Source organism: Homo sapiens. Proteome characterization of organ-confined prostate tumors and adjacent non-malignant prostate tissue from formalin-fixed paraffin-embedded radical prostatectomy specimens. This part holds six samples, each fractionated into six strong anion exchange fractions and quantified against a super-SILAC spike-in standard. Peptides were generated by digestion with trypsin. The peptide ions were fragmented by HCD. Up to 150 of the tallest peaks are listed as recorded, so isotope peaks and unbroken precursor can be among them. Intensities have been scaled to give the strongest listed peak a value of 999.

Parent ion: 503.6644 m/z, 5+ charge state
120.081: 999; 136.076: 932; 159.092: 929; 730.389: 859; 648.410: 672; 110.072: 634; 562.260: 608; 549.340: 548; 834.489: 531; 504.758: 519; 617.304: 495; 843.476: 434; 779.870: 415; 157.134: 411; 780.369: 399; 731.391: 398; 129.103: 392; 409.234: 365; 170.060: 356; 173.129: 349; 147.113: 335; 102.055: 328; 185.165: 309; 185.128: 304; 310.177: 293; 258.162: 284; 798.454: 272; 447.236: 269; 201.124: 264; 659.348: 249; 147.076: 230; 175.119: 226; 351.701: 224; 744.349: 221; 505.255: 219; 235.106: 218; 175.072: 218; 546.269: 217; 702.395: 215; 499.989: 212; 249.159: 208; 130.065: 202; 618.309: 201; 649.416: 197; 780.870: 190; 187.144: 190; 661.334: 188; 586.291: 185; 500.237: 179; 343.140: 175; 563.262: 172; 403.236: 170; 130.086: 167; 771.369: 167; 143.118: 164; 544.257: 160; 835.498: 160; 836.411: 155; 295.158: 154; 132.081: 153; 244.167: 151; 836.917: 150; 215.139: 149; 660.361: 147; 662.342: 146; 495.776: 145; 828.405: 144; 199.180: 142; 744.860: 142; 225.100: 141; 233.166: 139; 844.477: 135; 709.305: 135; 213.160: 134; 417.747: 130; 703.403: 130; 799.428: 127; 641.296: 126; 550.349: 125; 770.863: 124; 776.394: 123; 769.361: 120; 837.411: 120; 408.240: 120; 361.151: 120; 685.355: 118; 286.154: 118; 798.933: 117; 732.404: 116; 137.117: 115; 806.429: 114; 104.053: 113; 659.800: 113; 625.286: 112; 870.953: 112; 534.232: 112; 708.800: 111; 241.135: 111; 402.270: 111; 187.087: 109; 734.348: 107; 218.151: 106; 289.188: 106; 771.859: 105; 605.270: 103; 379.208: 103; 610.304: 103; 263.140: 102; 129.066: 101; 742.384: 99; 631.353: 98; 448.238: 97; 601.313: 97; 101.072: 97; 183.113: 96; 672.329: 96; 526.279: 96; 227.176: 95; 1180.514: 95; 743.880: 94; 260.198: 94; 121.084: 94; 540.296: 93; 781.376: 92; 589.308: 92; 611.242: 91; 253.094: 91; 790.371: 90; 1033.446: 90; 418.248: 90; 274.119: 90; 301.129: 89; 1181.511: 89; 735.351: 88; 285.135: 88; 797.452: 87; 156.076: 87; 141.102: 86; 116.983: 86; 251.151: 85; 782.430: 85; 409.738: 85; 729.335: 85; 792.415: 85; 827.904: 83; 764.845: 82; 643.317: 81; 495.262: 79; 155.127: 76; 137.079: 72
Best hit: LAERPYIIAGLHFDQEVN(deam)HYK
Confidence in the match: high, 99%
PTMs: deamidation on N18
Theoretical neutral mass: 2513.2703 Da
Precursor mass error: +6.1 ppm
From protein: Ethanolamine-phosphate cytidylyltransferase (PCYT2, Q99447)
Position in protein: 239-259
Order taken from the database: L1-A2, E3-Y6, G10-D14
Fragment matches: 101.072: Q immonium, 102.055: E immonium, 110.072: H immonium, 120.081: F immonium, 121.084: F immonium+i, 129.103: y1-18, 130.086: y1-17, 136.076: Y immonium, 137.079: Y immonium+i, 147.076: y2-17(2+), 147.113: y1, 157.134: a2, 185.128: b2, 310.177: y2, 379.208: internal-AGLH, 447.236: y3, 448.238: y3+i, 546.269: internal-ERPY, 562.260: y4, 563.262: y4+i, 661.334: y5, 662.342: y5+i, 702.395: a6, 703.403: a6+i, 730.389: b6, 731.391: b6+i, 744.349: y12(2+), 770.863: y13-18(2+), 771.369: y13-18(2+)+i, 779.870: y13(2+), 780.369: y13(2+)+i, 780.870: y13(2+)+2i, 781.376: y13(2+)+3i, 790.371: y6, 798.933: b14(2+), 799.428: b14(2+)+i, 827.904: y14-17(2+), 828.405: y14-17(2+)+i, 836.411: y14(2+), 836.917: y14(2+)+i, 843.476: b7, 844.477: b7+i